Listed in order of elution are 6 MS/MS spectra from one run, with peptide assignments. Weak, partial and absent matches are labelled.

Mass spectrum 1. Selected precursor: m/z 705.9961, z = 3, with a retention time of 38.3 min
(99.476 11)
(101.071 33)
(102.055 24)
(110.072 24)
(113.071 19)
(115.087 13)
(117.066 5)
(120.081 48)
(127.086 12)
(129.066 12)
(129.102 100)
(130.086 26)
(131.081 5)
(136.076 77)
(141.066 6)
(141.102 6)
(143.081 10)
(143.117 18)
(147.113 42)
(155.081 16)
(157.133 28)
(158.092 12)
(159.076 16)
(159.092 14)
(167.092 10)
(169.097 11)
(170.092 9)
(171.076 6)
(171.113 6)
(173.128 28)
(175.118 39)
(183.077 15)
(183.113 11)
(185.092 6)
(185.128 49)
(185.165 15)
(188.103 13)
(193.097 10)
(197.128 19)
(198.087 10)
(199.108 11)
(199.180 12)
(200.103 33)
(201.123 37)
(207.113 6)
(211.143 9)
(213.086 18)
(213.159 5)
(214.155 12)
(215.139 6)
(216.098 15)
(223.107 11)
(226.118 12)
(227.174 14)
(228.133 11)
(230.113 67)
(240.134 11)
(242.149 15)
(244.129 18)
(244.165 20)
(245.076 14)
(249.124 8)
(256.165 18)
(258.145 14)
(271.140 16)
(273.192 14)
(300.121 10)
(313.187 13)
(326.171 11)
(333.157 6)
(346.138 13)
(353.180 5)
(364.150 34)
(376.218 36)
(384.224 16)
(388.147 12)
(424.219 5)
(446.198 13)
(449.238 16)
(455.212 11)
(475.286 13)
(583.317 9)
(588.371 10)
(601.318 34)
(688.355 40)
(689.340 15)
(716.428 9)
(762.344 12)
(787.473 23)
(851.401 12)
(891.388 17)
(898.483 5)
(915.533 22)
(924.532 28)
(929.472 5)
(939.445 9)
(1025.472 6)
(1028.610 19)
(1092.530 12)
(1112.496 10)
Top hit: (+57.02)-M(+15.99)KASGVDELSSSYSPDLEK
Chance of being right: 65%
Runners-up: M(+15.99)K(+57.02)ASGVDELSSSYSPDLEK, probability 5%; anything else, probability 30%
Localization is not certain.
Fragment ions, assuming the first:
- immonium E, 102.055
- y1-H2O, 129.102
- y1-NH3, 130.086
- immonium Y, 136.076
- y1, 147.113
- y2-H2O, 258.145
- b2, 333.157
- b8(2+), 446.198
- y5-H2O, 583.317
- y5, 601.318
- y6, 688.355
- b7, 762.344
- y7, 851.401
- b8, 891.388
- y9, 1025.472
- y10, 1112.496

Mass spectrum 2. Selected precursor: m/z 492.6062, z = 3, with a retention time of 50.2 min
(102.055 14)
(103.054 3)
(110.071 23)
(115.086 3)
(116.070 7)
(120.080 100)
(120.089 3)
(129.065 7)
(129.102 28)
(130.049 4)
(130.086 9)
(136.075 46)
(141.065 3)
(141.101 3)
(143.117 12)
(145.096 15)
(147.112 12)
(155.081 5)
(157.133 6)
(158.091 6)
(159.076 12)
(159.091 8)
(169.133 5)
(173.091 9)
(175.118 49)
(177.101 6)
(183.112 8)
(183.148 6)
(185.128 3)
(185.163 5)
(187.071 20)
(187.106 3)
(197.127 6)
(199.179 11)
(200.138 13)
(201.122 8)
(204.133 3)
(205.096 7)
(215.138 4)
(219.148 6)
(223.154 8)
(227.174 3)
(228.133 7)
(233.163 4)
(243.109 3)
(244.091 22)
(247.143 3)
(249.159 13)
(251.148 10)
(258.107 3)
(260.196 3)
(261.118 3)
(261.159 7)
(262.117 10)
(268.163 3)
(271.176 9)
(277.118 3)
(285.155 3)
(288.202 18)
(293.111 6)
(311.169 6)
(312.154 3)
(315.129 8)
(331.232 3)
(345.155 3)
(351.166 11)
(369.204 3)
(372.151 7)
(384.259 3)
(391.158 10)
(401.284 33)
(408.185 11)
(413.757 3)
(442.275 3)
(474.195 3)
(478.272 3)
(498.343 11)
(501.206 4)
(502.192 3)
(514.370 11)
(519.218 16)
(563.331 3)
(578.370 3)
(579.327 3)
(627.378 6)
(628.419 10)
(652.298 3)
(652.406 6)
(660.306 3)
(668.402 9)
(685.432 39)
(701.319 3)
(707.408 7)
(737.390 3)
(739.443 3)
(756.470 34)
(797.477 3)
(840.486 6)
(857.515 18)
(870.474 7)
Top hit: FGGEQVTAGNILIR as its M+1 isotope
Chance of being right: 99%
Fragment ions:
- immonium E, 102.055
- immonium F, 120.080
- int AG, 129.065
- int TA-CO, 145.096
- int TA-H2O, 155.081
- y1-NH3, 158.091
- int GE-CO, 159.076
- int TA, 173.091
- y1, 175.118
- a2, 177.101
- int VT-H2O, 183.112
- int GE, 187.071
- int IL-CO, 199.179
- int QV-CO, 200.138
- int VT, 201.122
- b2, 205.096
- int IL, 227.174
- int QV, 228.133
- int AGN, 243.109
- int GGE, 244.091
- int EQ, 258.107
- b3, 262.117
- y2-NH3, 271.176
- int GNI, 285.155
- y2, 288.202
- int GEQ, 315.129
- int GGEQ, 372.151
- y3-NH3, 384.259
- b4, 391.158
- y3, 401.284
- b5-H2O, 501.206
- b5-NH3, 502.192
- y4, 514.370
- b5, 519.218
- y6-NH3, 668.402
- y6, 685.432
- b7-H2O, 701.319
- y7-NH3, 739.443
- y7, 756.470
- y8-NH3, 840.486
- y8, 857.515

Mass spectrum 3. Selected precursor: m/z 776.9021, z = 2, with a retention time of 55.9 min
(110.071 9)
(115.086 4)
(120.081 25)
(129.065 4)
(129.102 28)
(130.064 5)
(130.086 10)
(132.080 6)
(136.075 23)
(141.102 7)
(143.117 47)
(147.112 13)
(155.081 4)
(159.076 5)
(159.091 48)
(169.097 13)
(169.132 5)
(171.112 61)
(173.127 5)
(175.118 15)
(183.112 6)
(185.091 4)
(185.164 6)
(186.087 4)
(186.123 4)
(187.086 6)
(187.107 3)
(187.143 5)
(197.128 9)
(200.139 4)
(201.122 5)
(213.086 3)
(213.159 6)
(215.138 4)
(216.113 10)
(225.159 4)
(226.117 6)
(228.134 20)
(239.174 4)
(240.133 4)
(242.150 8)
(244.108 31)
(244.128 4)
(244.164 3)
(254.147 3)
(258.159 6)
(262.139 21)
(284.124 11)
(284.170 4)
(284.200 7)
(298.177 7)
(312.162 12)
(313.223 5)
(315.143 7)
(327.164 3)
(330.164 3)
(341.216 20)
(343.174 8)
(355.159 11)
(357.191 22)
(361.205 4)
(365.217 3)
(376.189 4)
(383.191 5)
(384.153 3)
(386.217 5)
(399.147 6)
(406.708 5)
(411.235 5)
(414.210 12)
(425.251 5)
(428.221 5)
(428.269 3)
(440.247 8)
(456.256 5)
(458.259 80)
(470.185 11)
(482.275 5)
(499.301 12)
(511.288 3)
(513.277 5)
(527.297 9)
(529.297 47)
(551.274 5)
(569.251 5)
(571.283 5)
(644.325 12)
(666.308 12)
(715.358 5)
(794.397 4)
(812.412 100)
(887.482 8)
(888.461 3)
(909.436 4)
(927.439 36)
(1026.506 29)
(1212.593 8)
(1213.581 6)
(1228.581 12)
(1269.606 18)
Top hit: AVIGWVDPADAPVDK
Chance of being right: 99%
Fragment ions:
- y1-H2O, 129.102
- y1-NH3, 130.086
- int PA-CO, 141.102
- a2, 143.117
- y1, 147.112
- immonium W, 159.091
- int PA, 169.097
- int PV-CO, 169.132
- b2, 171.112
- int DP-CO, 185.091
- int VI-CO, 185.164
- int PV, 197.128
- int DP, 213.086
- int VI, 213.159
- int GW-CO, 216.113
- int GW, 244.108
- y2-H2O, 244.128
- y2, 262.139
- int DPA, 284.124
- a4, 313.223
- b4, 341.216
- int GWV, 343.174
- int PADA, 355.159
- int IGW, 357.191
- y3, 361.205
- int VDPA, 383.191
- int DPAD, 399.147
- y8(2+), 406.708
- y4-H2O, 440.247
- int VIGW, 456.256
- y4, 458.259
- a5, 499.301
- y5-H2O, 511.288
- b5, 527.297
- y5, 529.297
- y6, 644.325
- y7, 715.358
- y8-H2O, 794.397
- y8, 812.412
- y9-H2O, 909.436
- y9, 927.439
- y10, 1026.506
- y11, 1212.593
- y12, 1269.606

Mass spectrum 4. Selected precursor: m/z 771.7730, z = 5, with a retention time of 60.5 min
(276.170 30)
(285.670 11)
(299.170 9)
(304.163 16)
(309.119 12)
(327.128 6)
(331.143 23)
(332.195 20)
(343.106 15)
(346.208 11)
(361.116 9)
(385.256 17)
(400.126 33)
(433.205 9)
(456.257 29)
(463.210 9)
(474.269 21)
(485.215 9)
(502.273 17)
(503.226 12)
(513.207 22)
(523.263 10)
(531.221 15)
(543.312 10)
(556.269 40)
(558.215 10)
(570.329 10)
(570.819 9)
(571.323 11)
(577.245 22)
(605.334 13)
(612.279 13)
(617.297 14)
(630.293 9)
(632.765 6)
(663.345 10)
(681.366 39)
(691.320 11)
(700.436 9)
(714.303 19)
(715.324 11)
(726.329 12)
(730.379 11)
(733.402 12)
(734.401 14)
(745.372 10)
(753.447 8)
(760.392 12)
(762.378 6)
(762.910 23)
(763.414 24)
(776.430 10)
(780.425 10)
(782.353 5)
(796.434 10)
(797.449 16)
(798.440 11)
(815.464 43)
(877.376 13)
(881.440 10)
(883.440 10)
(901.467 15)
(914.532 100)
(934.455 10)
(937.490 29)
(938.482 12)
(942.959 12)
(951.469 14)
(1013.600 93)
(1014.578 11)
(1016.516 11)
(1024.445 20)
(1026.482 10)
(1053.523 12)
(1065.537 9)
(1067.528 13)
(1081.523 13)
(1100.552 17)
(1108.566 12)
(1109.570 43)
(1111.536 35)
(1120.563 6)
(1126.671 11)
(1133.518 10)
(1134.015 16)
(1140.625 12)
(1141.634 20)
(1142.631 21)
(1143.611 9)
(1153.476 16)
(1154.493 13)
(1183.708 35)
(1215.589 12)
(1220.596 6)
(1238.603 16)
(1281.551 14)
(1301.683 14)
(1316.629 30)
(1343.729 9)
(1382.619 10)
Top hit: ALRDPQVNSDLLEHPDTPYLQAVQEFYHNC(+57.02)QR as its M+1 isotope
Chance of being right: 90%
Fragment ions:
- b4, 456.257
- y3, 463.210
- y4, 577.245
- y9-NH3(2+), 632.765
- b6-H2O, 663.345
- b6, 681.366
- y5, 714.303
- y11(2+), 726.329
- b7-NH3, 763.414
- b7, 780.425
- y6, 877.376
- b17-NH3(2+), 942.959
- b17(2+), 951.469
- y7, 1024.445
- b19(2+), 1081.523
- y18(2+), 1133.518
- y18(2+)+i, 1134.015
- y8, 1153.476
- y9, 1281.551

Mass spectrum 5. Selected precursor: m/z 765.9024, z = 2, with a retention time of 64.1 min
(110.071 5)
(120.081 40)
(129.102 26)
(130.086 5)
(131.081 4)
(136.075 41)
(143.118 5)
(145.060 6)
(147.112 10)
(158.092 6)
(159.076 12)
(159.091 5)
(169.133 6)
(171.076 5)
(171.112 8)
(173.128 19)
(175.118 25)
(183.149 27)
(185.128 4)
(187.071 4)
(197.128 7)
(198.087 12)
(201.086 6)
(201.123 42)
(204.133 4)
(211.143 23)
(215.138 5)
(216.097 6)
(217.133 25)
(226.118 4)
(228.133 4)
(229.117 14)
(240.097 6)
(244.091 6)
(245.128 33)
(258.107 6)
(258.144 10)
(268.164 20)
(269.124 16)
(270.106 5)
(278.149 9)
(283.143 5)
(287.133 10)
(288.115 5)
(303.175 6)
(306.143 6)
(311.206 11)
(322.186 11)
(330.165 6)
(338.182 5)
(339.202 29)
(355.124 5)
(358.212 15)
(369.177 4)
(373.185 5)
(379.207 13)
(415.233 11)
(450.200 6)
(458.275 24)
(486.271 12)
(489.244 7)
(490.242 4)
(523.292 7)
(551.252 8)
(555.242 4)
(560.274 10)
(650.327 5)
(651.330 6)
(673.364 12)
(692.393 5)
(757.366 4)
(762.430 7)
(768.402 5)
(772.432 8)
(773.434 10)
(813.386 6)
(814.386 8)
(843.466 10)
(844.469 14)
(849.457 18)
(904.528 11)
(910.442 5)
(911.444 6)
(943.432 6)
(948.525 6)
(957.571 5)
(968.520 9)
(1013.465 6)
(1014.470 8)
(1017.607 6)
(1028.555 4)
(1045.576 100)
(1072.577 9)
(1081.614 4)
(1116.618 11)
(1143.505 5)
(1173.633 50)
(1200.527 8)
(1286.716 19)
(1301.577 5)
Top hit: SLEQDLAVLAGEQR as its M+2 isotope
Chance of being right: 90%
Fragment ions:
- y1-NH3, 158.092
- a2, 173.128
- y1, 175.118
- b2, 201.123
- y2, 303.175
- b3, 330.165
- y4, 489.244
- b5-H2O, 555.242
- y5, 560.274
- y6, 673.364
- b7, 757.366
- y7, 772.432
- y7+i, 773.434
- y8, 843.466
- y8+i, 844.469

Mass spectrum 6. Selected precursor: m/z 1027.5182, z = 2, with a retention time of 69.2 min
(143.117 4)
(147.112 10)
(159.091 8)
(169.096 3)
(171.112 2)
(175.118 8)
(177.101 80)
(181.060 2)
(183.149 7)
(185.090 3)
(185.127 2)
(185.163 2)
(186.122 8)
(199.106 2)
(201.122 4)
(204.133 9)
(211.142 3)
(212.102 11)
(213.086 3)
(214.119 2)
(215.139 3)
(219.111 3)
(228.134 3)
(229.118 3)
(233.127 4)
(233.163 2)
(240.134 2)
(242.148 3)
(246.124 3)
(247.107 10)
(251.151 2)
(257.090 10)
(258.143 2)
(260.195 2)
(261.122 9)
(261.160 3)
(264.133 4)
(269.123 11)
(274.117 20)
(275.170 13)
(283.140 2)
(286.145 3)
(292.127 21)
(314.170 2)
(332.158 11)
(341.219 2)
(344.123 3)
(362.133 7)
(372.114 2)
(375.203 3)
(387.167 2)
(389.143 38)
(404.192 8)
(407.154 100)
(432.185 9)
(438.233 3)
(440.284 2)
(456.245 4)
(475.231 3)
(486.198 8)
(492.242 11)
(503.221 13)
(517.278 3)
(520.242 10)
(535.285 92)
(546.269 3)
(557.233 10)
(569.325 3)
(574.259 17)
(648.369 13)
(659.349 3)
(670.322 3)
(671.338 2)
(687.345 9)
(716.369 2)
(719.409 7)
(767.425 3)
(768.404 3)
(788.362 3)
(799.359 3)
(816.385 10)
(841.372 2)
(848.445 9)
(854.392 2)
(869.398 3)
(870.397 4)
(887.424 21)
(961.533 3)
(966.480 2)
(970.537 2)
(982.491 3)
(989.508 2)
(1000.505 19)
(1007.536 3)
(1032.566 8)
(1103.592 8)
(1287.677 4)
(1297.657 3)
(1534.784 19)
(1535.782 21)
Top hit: (+57.02)-FSDIPNGYAAIEAIPYAGK
Chance of being right: 75%
Runners-up: anything else, probability 25%
Fragment ions:
- y1, 147.112
- a1, 177.101
- int IP-CO, 183.149
- int AI, 185.127
- y2-H2O, 186.122
- int DI-CO, 201.122
- y2, 204.133
- int IP, 211.142
- int PN, 212.102
- int DI, 229.118
- int PY-CO, 233.127
- y3-NH3, 258.143
- int PY, 261.122
- a2, 264.133
- int PNG, 269.123
- b2-H2O, 274.117
- y3, 275.170
- b2, 292.127
- int AIE, 314.170
- int PYA, 332.158
- b3-H2O, 389.143
- b3, 407.154
- int PNGY, 432.185
- y4, 438.233
- a4, 492.242
- int PNGYA, 503.221
- b4, 520.242
- y5, 535.285
- int PNGYAA, 574.259
- y6, 648.369
- y7, 719.409
- y8, 848.445
- y9, 961.533
- y10, 1032.566
- y15, 1534.784
- y15+i, 1535.782

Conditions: Biological source: Phaeodactylum tricornutum. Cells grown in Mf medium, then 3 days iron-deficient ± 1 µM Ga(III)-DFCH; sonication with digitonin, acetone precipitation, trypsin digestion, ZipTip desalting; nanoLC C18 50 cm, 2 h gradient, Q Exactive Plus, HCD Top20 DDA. Experimental condition: material: cells. Cleaved with trypsin. Instrument of acquisition: Q Exactive Plus.